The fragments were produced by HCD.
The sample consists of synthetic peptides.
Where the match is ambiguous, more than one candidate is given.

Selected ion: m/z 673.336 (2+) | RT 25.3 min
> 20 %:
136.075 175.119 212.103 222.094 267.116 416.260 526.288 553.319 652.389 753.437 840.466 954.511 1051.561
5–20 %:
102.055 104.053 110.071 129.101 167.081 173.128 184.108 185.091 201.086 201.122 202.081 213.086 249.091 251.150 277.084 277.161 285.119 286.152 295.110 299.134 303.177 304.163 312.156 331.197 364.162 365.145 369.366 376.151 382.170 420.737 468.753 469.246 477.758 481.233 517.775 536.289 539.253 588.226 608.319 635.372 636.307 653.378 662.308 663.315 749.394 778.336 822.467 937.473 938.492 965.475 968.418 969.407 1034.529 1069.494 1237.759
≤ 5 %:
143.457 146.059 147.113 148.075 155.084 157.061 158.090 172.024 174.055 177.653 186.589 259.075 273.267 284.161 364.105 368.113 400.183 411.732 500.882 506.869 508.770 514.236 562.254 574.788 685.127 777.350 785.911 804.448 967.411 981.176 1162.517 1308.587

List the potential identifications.
MYPNSTVHIQR
Probability correct: 99%

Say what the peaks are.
{"y9": 1051.561, "a2": 267.116, "y7": 840.466, "y8": 954.511, "y4": 553.319, "int PN": 212.103, "y5": 652.389, "y9^2+": 526.288, "y1": 175.119, "imm(Y)": 136.075, "y6": 753.437, "y3": 416.260, "y9-17^2+": 517.775, "y2": 303.177, "int TV-28": 173.128, "y8^2+": 477.758, "int PNS": 299.134, "imm(H)": 110.071, "y9-17": 1034.529, "imm(M)": 104.053, "b2": 295.110, "y8-17^2+": 469.246, "int PN-28": 184.108, "int PNSTVH": 636.307, "y2-17": 286.152, "y4-17": 536.289, "y8-18^2+": 468.753, "int TV": 201.122, "y7^2+": 420.737, "int HI": 251.150, "int NS": 202.081, "int PNST": 400.183, "y7-18^2+": 411.732, "y1-17": 158.090}